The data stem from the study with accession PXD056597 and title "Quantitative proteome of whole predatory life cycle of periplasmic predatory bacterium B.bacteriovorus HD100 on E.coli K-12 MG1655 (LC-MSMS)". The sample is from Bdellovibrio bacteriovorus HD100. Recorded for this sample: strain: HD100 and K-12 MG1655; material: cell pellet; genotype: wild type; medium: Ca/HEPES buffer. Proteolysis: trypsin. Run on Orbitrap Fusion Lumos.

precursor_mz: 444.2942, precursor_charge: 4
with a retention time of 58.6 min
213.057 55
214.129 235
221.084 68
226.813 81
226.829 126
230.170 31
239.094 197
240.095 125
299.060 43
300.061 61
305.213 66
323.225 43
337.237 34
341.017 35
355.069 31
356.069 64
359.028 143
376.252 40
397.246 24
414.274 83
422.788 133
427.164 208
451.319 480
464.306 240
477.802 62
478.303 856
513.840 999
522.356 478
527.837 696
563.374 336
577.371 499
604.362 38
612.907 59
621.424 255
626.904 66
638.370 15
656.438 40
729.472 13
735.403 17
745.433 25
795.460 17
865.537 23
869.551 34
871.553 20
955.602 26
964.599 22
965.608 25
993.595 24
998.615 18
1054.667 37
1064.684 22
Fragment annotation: 451.319 -> y1 +K[TMTpro], 522.356 -> y2 +A, 621.424 -> y3 +V, 337.237 -> b3(2+) +[TMTpro]-VIR, 414.274 -> b5(2+) +PG, 955.602 -> b6 +Q, 478.303 -> b6(2+), 1054.667 -> b7 +V, 527.837 -> b7(2+), 577.371 -> b8(2+) +V, 626.904 -> b9(2+) +V, 656.438 -> b3-NH3, 305.213 -> intact tag
Best hit: [TMTpro]-VIRPGQVVVAK[TMTpro], 0.99
Formula: C69[13C]14H146N18[15N]4O19
Theoretical neutral mass: 1773.1486 Da
Mass error: -0.5 ppm
Share of listed intensity explained: 49%
Backbone bonds with an ion: 7 of 10
Protein match: Protein GrpE (grpE, Q6MGQ3)
Location: 159-169
Taxon: Bdellovibrio bacteriovorus